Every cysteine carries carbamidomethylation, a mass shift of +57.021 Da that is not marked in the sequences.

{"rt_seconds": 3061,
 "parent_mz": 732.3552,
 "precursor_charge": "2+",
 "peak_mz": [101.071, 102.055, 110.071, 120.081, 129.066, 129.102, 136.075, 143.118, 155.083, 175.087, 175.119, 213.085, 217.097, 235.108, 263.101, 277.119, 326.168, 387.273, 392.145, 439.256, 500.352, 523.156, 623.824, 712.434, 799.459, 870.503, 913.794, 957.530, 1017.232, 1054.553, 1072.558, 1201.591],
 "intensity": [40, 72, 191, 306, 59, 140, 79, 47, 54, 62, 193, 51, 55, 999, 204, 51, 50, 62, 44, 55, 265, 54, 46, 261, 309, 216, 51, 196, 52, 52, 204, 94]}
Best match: DFEDSASPDLLVR 99%
Modifications: none
Molecular formula: C63H98N16O24
Explained intensity: 80%
Cleavages seen: 9 of 12
Measured neutral mass: 1462.696 Da
Termini: one end was not made by the enzyme
Fragment matches:
* 235.108 = a2
* 799.459 = y7
* 120.081 = immonium F
* 500.352 = y4
* 712.434 = y6
* 870.503 = y8
* 1072.558 = y10
* 263.101 = b2
* 957.530 = y9
* 175.119 = y1
* 1201.591 = y11
* 102.055 = immonium E
* 387.273 = y3
* 439.256 = int(PDLL)
* 1054.553 = y10-18
* 277.119 = int(FE)
* 213.085 = int(PD)
* 326.168 = int(PDL)
* 392.145 = b3

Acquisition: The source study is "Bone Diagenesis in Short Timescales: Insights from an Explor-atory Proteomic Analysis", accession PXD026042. Organism(s): Rattus rattus. The sample: material: limb bone; extract: acid-insoluble guanidine hydrochloride extract. Proteins were subjected to digestion with trypsin. Data were collected on Q Exactive HF.